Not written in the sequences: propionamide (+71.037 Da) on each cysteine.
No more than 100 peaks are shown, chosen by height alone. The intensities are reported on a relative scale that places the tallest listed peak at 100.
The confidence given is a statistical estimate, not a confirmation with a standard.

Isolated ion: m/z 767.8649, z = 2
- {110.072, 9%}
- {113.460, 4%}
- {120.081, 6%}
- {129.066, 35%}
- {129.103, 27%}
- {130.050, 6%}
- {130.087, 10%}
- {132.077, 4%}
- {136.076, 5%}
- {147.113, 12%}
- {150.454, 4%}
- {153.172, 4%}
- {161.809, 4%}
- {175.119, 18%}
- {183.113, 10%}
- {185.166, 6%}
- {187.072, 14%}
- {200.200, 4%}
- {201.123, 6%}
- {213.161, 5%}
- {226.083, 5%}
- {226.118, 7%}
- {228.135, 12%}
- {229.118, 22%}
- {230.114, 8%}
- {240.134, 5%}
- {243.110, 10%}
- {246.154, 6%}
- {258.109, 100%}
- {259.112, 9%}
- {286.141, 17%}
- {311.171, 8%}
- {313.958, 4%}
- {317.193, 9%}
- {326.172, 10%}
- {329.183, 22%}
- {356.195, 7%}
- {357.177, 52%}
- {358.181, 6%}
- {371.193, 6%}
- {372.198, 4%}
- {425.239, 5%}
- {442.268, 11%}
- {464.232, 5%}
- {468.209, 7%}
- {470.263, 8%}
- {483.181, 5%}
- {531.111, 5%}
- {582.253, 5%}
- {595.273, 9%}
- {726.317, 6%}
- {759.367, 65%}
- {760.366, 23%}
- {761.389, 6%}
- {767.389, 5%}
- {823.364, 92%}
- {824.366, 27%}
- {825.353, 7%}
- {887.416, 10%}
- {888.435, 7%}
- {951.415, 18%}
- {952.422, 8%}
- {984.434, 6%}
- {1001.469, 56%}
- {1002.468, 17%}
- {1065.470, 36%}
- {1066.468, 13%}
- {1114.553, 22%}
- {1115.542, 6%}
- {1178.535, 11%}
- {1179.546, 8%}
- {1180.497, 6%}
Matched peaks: 175.119 -> y1, 246.154 -> y2, 317.193 -> y3, 464.232 -> y4, 595.273 -> y5, 726.317 -> y6, 823.364 -> y7, 951.415 -> y8, 1065.470 -> y9, 1178.535 -> y10, 129.066 -> b2, 258.109 -> b3, 357.177 -> b4, 470.263 -> b5, 759.367 -> y7-CH4SO, 1001.469 -> y9-CH4SO, 1114.553 -> y10-CH4SO, 230.114 -> a3, 329.183 -> a4, 442.268 -> a5, 185.166 -> internal VI-CO, 187.072 -> internal GE, 201.123 -> internal EV-CO, 213.161 -> internal VI, 226.118 -> internal QP, 228.135 -> internal IN, 229.118 -> internal EV, 243.110 -> internal NQ, 286.141 -> internal GEV, 356.195 -> internal INQ, 259.112 -> b3 iso1, 358.181 -> b4 iso1, 760.366 -> y7-CH4SO iso1, 824.366 -> y7 iso1, 952.422 -> y8 iso1, 1002.468 -> y9-CH4SO iso1, 1066.468 -> y9 iso1, 1179.546 -> y10 iso1
Possible peptides:
1. AGEVINQPMMM[Oxidation]AAR | 0.90
2. AGEVINQPMM[Oxidation]MAAR | 0.05
Positional isomers that this scan does not fully resolve.
Modified residues: oxidation on M11
Molecular formula: C62H107N19O20S3
Precursor mass error: +3.3 ppm
Intensity explained: 78%
Cleavages seen: 12 of 13
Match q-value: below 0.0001
Precursor neutral mass: 1533.715 Da
Stretches of unproven order: A1-G2

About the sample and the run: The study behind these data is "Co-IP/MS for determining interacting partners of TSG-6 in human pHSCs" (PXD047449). Sample source (organism): Homo sapiens. Sample details: material: primary hepatic stellate cells; treatment: vehicle (PBS); time: 2 h; extract: anti-His tag co-immunoprecipitation. Enzyme: trypsin. The fragmentation method was HCD, and the measurements were made on Orbitrap Fusion.